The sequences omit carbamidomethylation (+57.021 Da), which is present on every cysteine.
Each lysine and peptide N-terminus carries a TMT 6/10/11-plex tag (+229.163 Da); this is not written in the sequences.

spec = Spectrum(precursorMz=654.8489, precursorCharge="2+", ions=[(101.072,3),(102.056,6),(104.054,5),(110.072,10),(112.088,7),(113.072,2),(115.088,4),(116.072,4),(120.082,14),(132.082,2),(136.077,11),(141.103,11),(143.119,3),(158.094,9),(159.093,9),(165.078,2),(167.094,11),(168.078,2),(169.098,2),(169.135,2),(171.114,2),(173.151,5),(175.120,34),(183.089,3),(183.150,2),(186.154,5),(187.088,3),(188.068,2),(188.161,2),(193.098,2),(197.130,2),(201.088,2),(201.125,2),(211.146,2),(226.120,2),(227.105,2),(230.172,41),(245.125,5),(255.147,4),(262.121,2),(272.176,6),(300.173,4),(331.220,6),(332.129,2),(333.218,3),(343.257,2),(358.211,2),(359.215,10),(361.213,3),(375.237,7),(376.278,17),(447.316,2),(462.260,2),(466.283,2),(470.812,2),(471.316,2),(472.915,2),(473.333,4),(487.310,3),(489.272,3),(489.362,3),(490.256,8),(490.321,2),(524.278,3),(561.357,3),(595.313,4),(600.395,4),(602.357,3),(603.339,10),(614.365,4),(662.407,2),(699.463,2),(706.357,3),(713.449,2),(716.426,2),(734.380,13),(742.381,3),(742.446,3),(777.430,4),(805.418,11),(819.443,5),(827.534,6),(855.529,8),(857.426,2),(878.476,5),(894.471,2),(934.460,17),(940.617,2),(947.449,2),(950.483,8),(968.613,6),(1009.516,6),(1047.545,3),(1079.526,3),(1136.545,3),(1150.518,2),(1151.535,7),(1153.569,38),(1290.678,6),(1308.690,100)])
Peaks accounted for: 102.06 is E immonium, 104.05 is M immonium, 112.09 is R-NH3 immonium, 158.09 is y1-NH3, 175.12 is y1, 230.17 is tag ion, 245.13 is y2-NH3, 331.22 is a1, 332.13 is internal MAE, 358.21 is y3-NH3, 359.22 is b1, 375.24 is y3, 462.26 is a2, 490.26 is b2, 603.34 is b3, 706.36 is y6, 734.38 is b4, 805.42 is b5, 819.44 is y7, 934.46 is b6, 950.48 is y8, 1047.55 is b7, 1308.69 is p
Match: EMLMAELSR, probability 0.99
Modifications: only the fixed ones | Chemical formula: C52[13C]4H98N13[15N]O17S2 | Calculated mass: 1307.6780 Da | Precursor error: +4.0 ppm | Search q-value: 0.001 | From protein: Stress-induced protein (H16_A0952, Q0KD24) | Protein's organism: Cupriavidus necator | Measured neutral mass: 1307.683 Da | Stretches of unproven order: none

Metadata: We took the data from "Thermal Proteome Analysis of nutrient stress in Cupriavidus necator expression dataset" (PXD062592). The sample material stems from Cupriavidus necator H16. Cells lysed in urea or heated over a 30–100 °C gradient then lysed; tryptic digestion, TMT-10plex labelling for thermal profiling; nano-LC C18, 300 min gradient; Q Exactive positive mode, top-12 DDA HCD; MaxQuant search. Experimental condition: strain: H16; material: cells. Peptides were generated by digestion with trypsin. What were the spectra measured on? Q Exactive. Fragments with a clear isotope pattern were recalculated as singly charged ions.